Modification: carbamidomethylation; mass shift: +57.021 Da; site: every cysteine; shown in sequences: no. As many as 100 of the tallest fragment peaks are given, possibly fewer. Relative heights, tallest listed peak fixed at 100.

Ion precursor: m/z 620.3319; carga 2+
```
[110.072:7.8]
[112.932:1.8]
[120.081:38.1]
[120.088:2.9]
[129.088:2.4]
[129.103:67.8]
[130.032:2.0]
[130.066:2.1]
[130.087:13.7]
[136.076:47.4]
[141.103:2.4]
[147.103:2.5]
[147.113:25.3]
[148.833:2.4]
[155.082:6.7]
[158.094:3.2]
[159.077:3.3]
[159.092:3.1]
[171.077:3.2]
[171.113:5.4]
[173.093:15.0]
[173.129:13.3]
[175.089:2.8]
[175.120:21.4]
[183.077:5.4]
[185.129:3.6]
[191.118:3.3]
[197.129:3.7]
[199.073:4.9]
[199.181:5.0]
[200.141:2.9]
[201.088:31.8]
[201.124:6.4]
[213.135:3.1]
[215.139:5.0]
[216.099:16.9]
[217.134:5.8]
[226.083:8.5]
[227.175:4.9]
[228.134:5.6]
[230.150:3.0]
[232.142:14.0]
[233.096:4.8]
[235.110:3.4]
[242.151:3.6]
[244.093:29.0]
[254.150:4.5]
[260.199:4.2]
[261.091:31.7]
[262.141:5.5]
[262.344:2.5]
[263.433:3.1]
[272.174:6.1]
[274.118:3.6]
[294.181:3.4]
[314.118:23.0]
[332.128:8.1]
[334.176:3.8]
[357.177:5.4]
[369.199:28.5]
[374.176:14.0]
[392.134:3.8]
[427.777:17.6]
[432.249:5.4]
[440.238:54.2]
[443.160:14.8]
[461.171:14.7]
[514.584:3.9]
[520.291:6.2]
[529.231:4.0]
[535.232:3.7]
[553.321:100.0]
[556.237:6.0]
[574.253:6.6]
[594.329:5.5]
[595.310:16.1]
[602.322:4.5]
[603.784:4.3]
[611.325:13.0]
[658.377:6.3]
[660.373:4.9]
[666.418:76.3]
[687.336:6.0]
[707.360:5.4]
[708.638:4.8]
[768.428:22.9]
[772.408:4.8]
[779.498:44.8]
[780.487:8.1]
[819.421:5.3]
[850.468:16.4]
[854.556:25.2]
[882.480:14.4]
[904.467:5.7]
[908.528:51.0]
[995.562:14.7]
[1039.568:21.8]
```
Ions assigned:
y1+: 175.120
y2+: 232.142
y3+: 369.199
y4+: 440.238
y5+: 553.321
y7+: 779.498
y8+: 908.528
y9+: 1039.568
y9++: 520.291
b2+: 201.088
b3+: 332.128
b4+: 461.171
b5+: 574.253
b6+: 687.336
y1-NH3+: 158.094
b2-H2O+: 183.077
b3-H2O+: 314.118
b4-H2O+: 443.160
b5-H2O+: 556.237
a2+: 173.093
p-H2O++: 611.325
int(IA): 185.129
int(LI-CO): 199.181
int(LI): 227.175
int(ME-CO): 233.096
int(ME): 261.091
int(MEL): 374.176
imm(H): 110.072
Rank 1: EAMELIIAHGR [secure]
Modified residues: none | Formula: C53H90N16O16S | Error: +4.1 ppm | Intensity explained: 45% | Bond coverage: 9 of 10 | Organism: Homo sapiens | Measured neutral mass: 1238.649 Da

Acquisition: Sample species: Homo sapiens. Fragmentation was done with HCD.